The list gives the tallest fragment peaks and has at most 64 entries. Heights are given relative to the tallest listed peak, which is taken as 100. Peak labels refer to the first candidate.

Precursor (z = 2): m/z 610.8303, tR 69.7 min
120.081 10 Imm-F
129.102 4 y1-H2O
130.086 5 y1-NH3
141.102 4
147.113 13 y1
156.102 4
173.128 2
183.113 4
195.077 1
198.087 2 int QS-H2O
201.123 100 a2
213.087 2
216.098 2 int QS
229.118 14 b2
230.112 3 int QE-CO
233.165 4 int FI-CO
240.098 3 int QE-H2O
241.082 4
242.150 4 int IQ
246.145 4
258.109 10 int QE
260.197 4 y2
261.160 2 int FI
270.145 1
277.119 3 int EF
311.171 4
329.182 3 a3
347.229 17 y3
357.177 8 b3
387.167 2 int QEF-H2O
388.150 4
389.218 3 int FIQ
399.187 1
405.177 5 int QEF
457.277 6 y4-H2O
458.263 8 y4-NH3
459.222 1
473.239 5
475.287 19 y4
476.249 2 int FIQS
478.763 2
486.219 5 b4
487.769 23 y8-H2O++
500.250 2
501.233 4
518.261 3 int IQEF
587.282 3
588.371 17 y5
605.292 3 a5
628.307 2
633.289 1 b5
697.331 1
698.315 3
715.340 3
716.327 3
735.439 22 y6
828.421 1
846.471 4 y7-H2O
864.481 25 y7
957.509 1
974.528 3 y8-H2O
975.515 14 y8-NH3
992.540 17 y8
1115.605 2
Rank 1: DIQEFIQSIK - 0.99
Modified residues: none
Elemental formula: C55H89N13O18
Theoretical neutral mass: 1219.6449 Da
Precursor error: +1.0 ppm
Bonds covered: 8 of 9
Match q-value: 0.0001
From protein: PqqD family peptide modification chaperone (GQ588_09900, A0A857DKK4)
Location: 72-81
Taxon: Dehalobacter restrictus
Residues the ladder does not order: D1-I2

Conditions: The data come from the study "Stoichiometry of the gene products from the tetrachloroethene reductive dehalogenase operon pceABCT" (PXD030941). The specimen is from Dehalobacter restrictus. Digestion of the proteins employed trypsin. Instrument used: Orbitrap Exploris 480. Fragmentation used: HCD.